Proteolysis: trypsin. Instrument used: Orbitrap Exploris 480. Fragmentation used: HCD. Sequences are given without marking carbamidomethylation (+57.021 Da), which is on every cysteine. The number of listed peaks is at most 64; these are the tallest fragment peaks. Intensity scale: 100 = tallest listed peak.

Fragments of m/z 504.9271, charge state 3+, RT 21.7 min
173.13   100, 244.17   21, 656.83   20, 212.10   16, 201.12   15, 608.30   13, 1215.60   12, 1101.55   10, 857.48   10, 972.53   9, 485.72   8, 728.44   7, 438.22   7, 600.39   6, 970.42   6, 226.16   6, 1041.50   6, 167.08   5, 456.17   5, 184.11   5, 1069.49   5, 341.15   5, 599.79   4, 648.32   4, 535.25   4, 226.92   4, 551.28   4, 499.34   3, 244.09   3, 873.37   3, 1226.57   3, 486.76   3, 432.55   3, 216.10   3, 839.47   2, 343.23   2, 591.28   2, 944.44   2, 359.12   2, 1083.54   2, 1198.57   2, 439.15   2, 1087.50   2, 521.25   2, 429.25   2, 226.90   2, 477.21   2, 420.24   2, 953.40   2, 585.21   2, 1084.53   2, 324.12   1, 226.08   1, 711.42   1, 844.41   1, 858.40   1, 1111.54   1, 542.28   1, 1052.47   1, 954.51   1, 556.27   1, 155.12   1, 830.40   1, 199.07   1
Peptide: TVPNEDEQTRVPK
Conf.: 99%
Molecular formula: C63H105N19O24; Theoretical neutral mass: 1511.7580 Da; Matched intensity: 79%; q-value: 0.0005
Peaks accounted for:
* 173.13 = a(2)
* 244.17 = y(2)
* 656.83 = y(11)^2
* 212.10 = int. PN
* 201.12 = b(2)
* 608.30 = y(10)^2
* 1215.60 = y(10)
* 1101.55 = y(9)
* 857.48 = y(7)
* 728.44 = y(6)
* 438.22 = y(11)^3
* 600.39 = y(5)
* 226.16 = y(2)-18
* 456.17 = int. PNED
* 184.11 = int. PN-28
* 341.15 = int. PNE
* 599.79 = y(10)-17^2
* 648.32 = y(11)-17^2
* 551.28 = y(9)^2
* 499.34 = y(4)
* 244.09 = int. NE
* 486.76 = y(8)^2
* 216.10 = int. NE-28
* 839.47 = y(7)-18
* 343.23 = y(3)
* 359.12 = int. NED
* 1083.54 = y(9)-18
* 1198.57 = y(10)-17
* 429.25 = y(7)^2
* 420.24 = y(7)-18^2
* 585.21 = int. PNEDE
* 1084.53 = y(9)-17
* 226.08 = int. NE-18
* 711.42 = y(6)-17
* 542.28 = y(9)-18^2
* 954.51 = y(8)-18